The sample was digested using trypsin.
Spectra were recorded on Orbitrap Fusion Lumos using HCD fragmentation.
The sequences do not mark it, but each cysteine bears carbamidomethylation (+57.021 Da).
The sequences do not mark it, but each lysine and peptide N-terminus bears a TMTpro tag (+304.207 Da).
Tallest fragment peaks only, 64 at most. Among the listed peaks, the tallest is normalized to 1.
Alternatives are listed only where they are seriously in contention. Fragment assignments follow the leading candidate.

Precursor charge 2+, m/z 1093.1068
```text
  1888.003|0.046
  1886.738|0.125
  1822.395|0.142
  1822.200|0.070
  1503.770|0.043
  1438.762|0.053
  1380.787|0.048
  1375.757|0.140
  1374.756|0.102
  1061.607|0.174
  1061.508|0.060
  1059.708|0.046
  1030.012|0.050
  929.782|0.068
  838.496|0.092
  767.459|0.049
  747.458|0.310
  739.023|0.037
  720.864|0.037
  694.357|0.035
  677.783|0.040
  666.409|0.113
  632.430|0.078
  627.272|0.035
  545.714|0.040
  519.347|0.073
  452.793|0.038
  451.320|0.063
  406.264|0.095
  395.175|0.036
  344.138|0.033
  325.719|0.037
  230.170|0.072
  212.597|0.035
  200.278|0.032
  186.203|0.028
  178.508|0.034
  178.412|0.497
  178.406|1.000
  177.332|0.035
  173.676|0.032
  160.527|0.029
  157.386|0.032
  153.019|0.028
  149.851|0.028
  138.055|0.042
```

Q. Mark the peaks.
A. b4 at 747.458 | y10-CH4SO isotope at 1375.757 | y3 at 666.409 | y10-CH4SO at 1374.756 | b1 at 406.264 | y5 at 838.496 | b3 at 632.430 | b2 at 519.347 | y1 at 451.320 | y10 at 1438.762 | y4 at 767.459

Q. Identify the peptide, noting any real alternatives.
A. TLIDPENM(+15.99)LATTNK (99%)

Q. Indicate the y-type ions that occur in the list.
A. y1, y3, y4, y5 and y10.